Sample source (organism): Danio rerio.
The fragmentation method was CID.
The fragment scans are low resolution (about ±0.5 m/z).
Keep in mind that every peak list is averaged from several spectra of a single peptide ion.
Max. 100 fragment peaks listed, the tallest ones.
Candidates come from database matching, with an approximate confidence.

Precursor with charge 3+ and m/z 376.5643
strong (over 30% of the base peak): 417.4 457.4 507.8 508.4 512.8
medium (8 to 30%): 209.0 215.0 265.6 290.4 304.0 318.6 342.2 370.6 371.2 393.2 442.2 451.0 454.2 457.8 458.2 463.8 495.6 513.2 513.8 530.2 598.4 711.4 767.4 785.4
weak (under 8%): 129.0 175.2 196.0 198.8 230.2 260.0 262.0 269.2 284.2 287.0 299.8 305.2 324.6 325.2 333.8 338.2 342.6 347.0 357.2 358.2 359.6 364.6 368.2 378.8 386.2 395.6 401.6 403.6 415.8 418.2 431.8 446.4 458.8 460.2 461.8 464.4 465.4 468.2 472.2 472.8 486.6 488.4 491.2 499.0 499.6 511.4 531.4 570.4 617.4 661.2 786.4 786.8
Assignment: ITKPASLLER
Probability correct: 99%
Next best: none in contention
Molecular formula: C50H90N14O15
Calculated monoisotopic mass: 1126.6710 Da
Explained intensity: 42%
Bonds covered: 7 of 9
Order not fixed by the main ion series: P4-A5, E9-R10
Fragment assignments: 507.8 y9++, 457.4 y8++, 417.4 y3, 370.6 prec-H2O+++, 304.0 y2, 513.2 y4-NH3, 785.4 y7, 215.0 b2, 530.2 y4, 265.6 y4++, 393.2 y7++, 711.4 b7, 598.4 b6, 209.0 y3++, 418.2 y3 isotope, 786.4 y7 isotope, 617.4 y5